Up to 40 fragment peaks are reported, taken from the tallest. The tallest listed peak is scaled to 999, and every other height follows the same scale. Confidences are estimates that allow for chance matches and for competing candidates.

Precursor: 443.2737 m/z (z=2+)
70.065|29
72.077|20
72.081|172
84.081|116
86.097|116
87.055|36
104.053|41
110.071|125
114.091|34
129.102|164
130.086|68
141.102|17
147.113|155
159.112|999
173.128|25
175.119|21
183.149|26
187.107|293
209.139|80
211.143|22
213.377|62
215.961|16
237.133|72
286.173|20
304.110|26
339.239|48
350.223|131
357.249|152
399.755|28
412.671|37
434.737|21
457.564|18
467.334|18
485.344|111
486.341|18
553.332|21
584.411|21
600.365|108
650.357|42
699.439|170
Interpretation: SVVDKPIK (0.99)
Formula: C40H72N10O12
Matched intensity: 80%
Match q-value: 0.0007
Neutral mass: 884.533 Da
Residues whose order the peaks leave open: P6-I7
Annotation: immonium P at 70.07; immonium V at 72.08; immonium K-NH3 at 84.08; immonium L/I at 86.10; y1-H2O at 129.10; y1-NH3 at 130.09; y1 at 147.11; a2 at 159.11; PI-CO internal at 183.15; b2 at 187.11; PI internal at 211.14; b3 at 286.17; y3-H2O at 339.24; y6^2 at 350.22; y3 at 357.25; y7^2 at 399.76; y4-H2O at 467.33; y4 at 485.34; y5 at 600.37; y6 at 699.44

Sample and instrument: Sample origin: Maribacter sp. MAR_2009_72. Experimental condition: strain: MAR_2009_72 (DSM 29384); material: cells; medium: HaHa_100V with 0.3 g/L casamino acids; treatment: galactose; dose: 2 g/L; time: harvest at OD600 0.25. Proteolytic enzyme: trypsin. The fragmentation method was HCD, and the measurements were made on Q Exactive HF.